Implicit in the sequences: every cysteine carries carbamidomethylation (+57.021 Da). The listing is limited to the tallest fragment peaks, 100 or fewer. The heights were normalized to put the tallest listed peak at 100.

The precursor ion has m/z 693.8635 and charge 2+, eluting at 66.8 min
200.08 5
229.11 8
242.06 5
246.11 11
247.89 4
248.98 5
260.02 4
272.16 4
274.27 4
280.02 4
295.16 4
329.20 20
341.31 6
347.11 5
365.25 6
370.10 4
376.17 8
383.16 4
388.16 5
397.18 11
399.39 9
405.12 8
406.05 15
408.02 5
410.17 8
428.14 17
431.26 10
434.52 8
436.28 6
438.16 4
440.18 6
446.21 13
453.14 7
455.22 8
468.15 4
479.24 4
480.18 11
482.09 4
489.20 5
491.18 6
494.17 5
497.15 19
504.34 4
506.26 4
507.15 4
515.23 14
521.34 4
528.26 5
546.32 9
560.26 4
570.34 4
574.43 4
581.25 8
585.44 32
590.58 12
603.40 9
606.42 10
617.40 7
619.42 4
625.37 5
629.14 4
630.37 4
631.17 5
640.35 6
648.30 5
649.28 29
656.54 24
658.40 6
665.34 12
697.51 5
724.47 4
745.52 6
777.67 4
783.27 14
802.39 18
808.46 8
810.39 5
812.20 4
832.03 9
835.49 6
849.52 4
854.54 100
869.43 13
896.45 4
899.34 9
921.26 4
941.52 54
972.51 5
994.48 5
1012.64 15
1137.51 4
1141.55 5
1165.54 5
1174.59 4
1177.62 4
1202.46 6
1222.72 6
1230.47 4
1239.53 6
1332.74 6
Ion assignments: 585.44 [y5], 656.54 [y6], 854.54 [y8], 941.52 [y9], 1012.64 [y10], 658.40 [y13++], 274.27 [b3], 446.21 [b5], 802.39 [b9], 899.34 [b10], 1141.55 [b12], 341.31 [y3-H2O], 428.14 [b5-H2O], 515.23 [b6-H2O], 1222.72 [b13-H2O], 246.11 [a3], 347.11 [a4]
Ranked matches:
1) ADSTASPTAPEIVK (prob. 99%)
Formula: C59H99N15O23 | Calculated monoisotopic mass: 1385.7038 Da | Measured neutral mass: 1385.712 Da | Order taken from the database: D2-S3, P7-T8, E11-I12, V13-K14

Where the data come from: The biological material was derived from Leishmania donovani. Sample details: strain: HU3; material: promastigote cells; time: mid-logarithmic growth phase; medium: RPMI with 10% fetal bovine serum and hemin. Peptides were produced with trypsin as the protease. Instrument: LTQ Orbitrap Velos. Fragment masses are of low resolution, good to about 0.5 m/z.